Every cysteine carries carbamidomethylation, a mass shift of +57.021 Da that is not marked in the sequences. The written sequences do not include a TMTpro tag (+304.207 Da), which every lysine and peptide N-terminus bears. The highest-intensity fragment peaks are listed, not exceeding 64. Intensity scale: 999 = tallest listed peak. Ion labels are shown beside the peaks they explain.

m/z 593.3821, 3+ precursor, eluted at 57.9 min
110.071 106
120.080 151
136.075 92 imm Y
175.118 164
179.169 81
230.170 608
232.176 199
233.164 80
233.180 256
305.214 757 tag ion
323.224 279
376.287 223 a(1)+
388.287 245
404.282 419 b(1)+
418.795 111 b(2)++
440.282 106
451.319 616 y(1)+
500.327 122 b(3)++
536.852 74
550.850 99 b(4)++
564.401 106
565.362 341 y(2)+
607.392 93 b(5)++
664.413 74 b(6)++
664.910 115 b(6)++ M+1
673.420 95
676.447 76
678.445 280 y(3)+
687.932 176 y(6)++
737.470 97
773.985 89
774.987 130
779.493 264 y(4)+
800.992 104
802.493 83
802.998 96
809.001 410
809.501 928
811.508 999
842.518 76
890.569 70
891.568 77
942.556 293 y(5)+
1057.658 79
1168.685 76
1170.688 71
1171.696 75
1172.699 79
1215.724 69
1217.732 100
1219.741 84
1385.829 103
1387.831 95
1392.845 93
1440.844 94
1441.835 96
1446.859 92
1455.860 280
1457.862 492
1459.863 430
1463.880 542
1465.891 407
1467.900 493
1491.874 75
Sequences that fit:
1) VKYTLNK	99%
Mods: only the fixed ones | Molecular formula: C64[13C]21H143N13[15N]6O20 | Error: -2.2 ppm | Intensity explained: 30% | Cleavages seen: 6 of 6 | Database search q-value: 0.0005 | Protein match: Apolipoprotein B-100 (APOB, P04114) | Protein positions: 1285-1291 | Species: Homo sapiens | Neutral mass: 1777.124 Da

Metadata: In terms of species, the sample is from Homo sapiens. Digested with trypsin. Mass spectrometer Orbitrap Exploris 480, fragmentation HCD.